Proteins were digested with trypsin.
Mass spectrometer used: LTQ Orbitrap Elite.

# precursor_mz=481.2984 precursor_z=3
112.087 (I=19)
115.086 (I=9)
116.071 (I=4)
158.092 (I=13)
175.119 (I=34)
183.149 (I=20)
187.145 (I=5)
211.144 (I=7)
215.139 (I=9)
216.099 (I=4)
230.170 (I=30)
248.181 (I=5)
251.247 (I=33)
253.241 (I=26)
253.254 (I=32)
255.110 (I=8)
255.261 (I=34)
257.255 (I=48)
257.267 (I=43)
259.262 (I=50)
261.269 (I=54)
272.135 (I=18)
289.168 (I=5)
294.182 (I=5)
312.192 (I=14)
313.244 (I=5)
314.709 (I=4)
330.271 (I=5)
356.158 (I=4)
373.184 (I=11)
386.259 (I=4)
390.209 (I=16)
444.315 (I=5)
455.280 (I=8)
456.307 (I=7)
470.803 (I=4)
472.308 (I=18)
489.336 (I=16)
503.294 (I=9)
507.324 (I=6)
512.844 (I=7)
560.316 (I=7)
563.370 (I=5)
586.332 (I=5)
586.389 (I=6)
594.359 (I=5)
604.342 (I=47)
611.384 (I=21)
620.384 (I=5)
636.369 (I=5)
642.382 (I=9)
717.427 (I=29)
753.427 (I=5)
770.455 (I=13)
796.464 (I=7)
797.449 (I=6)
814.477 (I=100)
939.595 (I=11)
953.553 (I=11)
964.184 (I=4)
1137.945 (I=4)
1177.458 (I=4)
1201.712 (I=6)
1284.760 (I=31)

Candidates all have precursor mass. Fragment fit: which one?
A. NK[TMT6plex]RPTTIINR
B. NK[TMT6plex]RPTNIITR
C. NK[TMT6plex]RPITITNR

Candidate C.

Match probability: 0.99
Fragment ions:
112.087  R-17 immonium
158.092  y1-17
175.119  y1
230.170  intact tag
272.135  y2-17
294.182  PIT-18 internal
312.192  PIT internal
314.709  b3^2
373.184  y3-17
390.209  y3
444.315  a2
455.280  b2-17
472.308  b2
503.294  y4
586.332  y5-18
604.342  y5
611.384  b3-17
717.427  y6
796.464  y7-18
797.449  y7-17
814.477  y7
939.595  b6
953.553  y8-17